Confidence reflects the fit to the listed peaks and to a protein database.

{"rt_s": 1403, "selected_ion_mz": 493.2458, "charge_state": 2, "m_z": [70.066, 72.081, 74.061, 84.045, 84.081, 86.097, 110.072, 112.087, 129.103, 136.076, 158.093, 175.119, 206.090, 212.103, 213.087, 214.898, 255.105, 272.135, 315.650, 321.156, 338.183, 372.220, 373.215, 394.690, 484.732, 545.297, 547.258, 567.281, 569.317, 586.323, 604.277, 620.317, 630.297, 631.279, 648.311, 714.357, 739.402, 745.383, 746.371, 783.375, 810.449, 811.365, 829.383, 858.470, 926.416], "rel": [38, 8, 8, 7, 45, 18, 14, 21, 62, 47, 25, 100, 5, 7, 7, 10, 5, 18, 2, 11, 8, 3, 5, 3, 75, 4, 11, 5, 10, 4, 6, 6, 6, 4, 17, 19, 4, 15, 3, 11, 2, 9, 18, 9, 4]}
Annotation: {"y(1)": 175.12, "y(2)": 338.18, "y(4)": 567.28, "y(5)": 714.36, "y(6)": 829.38, "b(2)": 272.14, "b(4)": 547.26, "b(5)": 648.31, "b(6)": 811.37, "y(1)-NH3": 158.09, "y(2)-NH3": 321.16, "b(2)-NH3": 255.11, "b(5)-H2O": 630.30, "b(5)-NH3": 631.28, "b(5)-H2O++": 315.65, "a(5)": 620.32, "a(6)": 783.38, "prec-NH3++": 484.73, "Imm-T": 74.06, "Imm-Q-NH3": 84.05, "Imm-R-NH3": 112.09, "Imm-Y": 136.08}
Peptide call: RDFQTYR (firm, 99%)
Molecular formula: C43H64N14O13; Theoretical neutral mass: 984.4777 Da; Mass error: -0.7 ppm; Share of listed intensity explained: 60%; Bond coverage: 6 of 6; Taxon: Mus musculus

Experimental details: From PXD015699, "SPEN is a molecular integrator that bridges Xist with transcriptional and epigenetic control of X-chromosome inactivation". The sample was taken from Mus musculus. Recorded for this sample: material: nuclear extract; extract: GFP-trap immunoprecipitate. The sample was digested using trypsin. Instrument and fragmentation method: Q Exactive HF-X, HCD.